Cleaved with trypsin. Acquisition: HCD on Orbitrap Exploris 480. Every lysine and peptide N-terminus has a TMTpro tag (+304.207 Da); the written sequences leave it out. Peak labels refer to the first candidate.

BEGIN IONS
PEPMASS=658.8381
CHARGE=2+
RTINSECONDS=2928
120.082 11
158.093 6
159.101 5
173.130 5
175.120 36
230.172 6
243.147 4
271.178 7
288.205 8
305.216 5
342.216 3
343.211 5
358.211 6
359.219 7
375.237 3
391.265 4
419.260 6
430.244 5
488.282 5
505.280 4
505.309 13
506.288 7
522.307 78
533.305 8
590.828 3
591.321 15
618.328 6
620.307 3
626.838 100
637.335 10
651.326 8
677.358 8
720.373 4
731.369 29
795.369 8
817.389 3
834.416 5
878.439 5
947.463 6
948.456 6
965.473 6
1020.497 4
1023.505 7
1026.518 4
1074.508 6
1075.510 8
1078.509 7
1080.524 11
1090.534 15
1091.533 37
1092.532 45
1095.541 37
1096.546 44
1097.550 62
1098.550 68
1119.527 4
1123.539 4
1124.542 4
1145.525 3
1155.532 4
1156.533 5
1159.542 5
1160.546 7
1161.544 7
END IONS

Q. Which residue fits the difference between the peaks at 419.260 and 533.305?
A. Gap 114.045: asparagine (N), residue mass 114.043.

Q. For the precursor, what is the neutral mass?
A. That works out to 1315.662 Da: (m/z − 1.00728) × 2.

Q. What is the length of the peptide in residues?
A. Number of residues: 8.

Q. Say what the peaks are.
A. {"y1": 175.120, "y2": 288.205, "y3": 375.237, "y4": 522.307, "y5": 637.335, "b1": 419.260, "b2": 533.305, "b4": 795.369, "y1-NH3": 158.093, "y2-NH3": 271.178, "y3-NH3": 358.211, "y4-NH3": 505.280, "y5-NH3": 620.307, "y6-CH4SO": 720.373, "y7-CH4SO": 834.416, "b4-CH4SO": 731.369, "b5-CH4SO": 878.439, "b6-CH4SO": 965.473, "b7-H2O": 1124.542, "a1": 391.265, "a2": 505.309, "prec-CH4SO 2+": 626.838, "F immonium": 120.082, "tag ion": 305.216}

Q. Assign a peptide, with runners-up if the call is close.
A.
1) NNM(+15.99)DFSIR - 99%

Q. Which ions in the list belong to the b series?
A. b1, b2 and b4.

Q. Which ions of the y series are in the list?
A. y1, y2, y3, y4 and y5.